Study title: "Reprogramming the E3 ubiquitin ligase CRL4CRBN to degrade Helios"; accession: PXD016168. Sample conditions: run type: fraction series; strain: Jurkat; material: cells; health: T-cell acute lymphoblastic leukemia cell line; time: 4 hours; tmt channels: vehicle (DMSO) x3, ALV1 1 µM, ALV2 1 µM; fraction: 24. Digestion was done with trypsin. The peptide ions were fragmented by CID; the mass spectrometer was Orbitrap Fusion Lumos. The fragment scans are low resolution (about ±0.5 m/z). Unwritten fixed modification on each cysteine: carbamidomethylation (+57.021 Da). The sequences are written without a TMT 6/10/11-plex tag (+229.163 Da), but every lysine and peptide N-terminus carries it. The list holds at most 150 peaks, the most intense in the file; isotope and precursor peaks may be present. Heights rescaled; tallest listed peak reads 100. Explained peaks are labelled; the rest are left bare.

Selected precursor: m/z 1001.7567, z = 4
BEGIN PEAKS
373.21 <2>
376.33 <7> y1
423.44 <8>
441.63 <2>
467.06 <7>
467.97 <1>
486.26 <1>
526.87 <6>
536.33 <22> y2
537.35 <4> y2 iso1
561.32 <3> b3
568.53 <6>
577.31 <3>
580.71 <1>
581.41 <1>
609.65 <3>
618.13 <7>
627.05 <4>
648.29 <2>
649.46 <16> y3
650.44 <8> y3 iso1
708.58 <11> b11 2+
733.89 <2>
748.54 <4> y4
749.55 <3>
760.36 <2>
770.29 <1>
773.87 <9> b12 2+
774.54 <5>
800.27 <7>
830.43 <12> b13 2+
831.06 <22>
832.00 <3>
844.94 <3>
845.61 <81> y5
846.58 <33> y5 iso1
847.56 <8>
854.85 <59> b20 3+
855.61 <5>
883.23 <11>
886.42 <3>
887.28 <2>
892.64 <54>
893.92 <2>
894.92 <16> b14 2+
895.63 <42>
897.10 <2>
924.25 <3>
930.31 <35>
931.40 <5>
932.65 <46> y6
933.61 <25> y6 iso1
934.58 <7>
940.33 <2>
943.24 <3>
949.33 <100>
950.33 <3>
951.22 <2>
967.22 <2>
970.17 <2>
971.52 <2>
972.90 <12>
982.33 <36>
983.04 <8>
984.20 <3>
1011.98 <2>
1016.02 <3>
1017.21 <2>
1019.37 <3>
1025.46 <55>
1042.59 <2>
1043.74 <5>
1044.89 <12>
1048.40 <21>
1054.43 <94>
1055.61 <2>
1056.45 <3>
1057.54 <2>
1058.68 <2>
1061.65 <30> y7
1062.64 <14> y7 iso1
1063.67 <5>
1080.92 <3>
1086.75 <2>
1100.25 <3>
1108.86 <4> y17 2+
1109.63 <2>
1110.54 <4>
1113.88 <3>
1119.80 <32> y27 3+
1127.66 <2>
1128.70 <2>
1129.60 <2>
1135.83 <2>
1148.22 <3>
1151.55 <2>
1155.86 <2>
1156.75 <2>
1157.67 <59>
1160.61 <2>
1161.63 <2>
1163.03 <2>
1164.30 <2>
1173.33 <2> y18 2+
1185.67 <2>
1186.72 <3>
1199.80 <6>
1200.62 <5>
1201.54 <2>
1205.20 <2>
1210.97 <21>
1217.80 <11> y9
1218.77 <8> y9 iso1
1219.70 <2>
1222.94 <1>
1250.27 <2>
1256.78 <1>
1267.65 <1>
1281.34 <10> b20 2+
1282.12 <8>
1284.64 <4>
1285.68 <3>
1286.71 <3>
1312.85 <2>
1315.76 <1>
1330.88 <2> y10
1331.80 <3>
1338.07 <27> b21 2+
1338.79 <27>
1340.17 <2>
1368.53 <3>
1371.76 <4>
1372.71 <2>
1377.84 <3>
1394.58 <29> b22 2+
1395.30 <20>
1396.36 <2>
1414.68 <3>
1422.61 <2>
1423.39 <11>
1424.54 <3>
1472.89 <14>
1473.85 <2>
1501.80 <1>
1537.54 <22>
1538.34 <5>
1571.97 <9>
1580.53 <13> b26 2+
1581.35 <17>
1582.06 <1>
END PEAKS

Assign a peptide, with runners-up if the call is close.
ESDSPHAVTVYMLEPHSCQYILGVESPVICK
Assignment confidence: 0.99

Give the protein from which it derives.
Endoplasmic reticulum lectin 1 (ERLEC1, Q96DZ1), residues 438 to 468.

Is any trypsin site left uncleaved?
No, none.

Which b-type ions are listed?
b3, b11, b12, b13, b14, b20, b21, b22 and b26.